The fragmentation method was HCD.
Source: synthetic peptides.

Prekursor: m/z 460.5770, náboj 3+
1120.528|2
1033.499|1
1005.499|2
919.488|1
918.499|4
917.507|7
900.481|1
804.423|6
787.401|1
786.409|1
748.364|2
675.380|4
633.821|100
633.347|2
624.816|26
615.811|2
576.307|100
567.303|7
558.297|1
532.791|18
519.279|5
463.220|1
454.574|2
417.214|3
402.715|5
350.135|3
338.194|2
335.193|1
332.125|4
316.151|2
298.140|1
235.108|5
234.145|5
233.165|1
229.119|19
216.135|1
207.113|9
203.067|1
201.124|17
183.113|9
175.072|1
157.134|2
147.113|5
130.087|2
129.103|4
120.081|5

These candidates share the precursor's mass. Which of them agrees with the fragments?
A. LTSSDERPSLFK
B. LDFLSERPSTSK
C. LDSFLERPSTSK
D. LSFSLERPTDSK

Option C: LDSFLERPSTSK.

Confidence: 0.99
Peak identities: {"imm F": 120.081, "y1-H2O": 129.103, "y1-NH3": 130.087, "y1": 147.113, "internal DS-CO": 175.072, "a2": 201.124, "internal DS": 203.067, "internal SF-CO": 207.113, "y2-H2O": 216.135, "b2": 229.119, "y2": 234.145, "internal SF": 235.108, "b3-H2O": 298.140, "b3": 316.151, "internal DSF-H2O": 332.125, "y3": 335.193, "y6 2+": 338.194, "internal DSF": 350.135, "y7 2+": 402.715, "prec-H2O 3+": 454.574, "b4": 463.220, "y5": 519.279, "y9 2+": 532.791, "b5-H2O": 558.297, "y10-H2O 2+": 567.303, "b5": 576.307, "y11-H2O 2+": 624.816, "y11 2+": 633.821, "y6": 675.380, "y7-H2O": 786.409, "y7-NH3": 787.401, "y7": 804.423, "y8-NH3": 900.481, "y8": 917.507}